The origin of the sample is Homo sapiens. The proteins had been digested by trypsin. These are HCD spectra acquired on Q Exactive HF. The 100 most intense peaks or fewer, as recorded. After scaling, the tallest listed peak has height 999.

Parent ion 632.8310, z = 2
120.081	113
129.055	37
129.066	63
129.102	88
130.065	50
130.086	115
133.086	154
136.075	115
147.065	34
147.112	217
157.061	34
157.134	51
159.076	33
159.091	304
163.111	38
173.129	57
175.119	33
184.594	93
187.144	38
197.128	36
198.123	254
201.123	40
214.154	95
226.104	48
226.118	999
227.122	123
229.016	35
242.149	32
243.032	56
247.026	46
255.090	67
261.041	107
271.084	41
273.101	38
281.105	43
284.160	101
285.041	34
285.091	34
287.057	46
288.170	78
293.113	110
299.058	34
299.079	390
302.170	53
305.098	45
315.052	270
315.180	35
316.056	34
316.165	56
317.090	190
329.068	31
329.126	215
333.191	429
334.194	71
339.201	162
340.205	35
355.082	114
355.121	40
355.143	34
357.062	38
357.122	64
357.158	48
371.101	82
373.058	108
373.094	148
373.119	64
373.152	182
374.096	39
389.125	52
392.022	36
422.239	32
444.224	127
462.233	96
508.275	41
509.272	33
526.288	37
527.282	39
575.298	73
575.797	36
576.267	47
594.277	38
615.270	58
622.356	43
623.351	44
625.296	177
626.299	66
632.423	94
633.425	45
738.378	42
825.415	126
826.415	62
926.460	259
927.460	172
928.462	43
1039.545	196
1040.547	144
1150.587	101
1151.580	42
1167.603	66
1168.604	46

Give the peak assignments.
147.112 y1 +K, 333.191 y2 +W, 462.233 y3 +E, 625.296 y4 +Y, 738.378 y5 +I, 825.415 y6 +S, 926.460 y7 +T, 1039.545 y8 +I, 1167.603 y9 +Q, 226.118 b2 +PQ, 339.201 b3 +I, 527.282 b5 +TS, 129.102 y1-H2O, 130.086 y1-NH3, 315.180 y2-H2O, 316.165 y2-NH3, 444.224 y3-H2O, 575.298 y9-H2O(2+), 422.239 b4-H2O, 509.272 b5-H2O, 622.356 b6-H2O, 198.123 a2, 173.129 internal-SI-CO, 201.123 internal-SI, 214.154 internal-QI-CO, 242.149 internal-QI, 284.160 internal-ITS-H2O, 293.113 internal-YE, 302.170 internal-ITS, 136.075 imm Y, 159.091 imm W, 227.122 b2+i, 334.194 y2+i, 340.205 b3+i, 575.797 y9-H2O(2+)+i, 626.299 y4+i, 826.415 y6+i, 927.460 y7+i, 928.462 y7+2i, 1040.547 y8+i, 1168.604 y9+i

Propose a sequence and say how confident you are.
PQITSIYEWK - confident

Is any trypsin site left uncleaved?
None were missed.

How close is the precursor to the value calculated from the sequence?
The error is -2.0 ppm, given a calculated m/z of 632.8322.

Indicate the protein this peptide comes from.
Protein CutA (CUTA, O60888), residues 101 to 110.

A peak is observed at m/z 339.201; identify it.
The peak at m/z 339.201 is the ion b3, which here means the first 3 residues (PQI), charge 1+.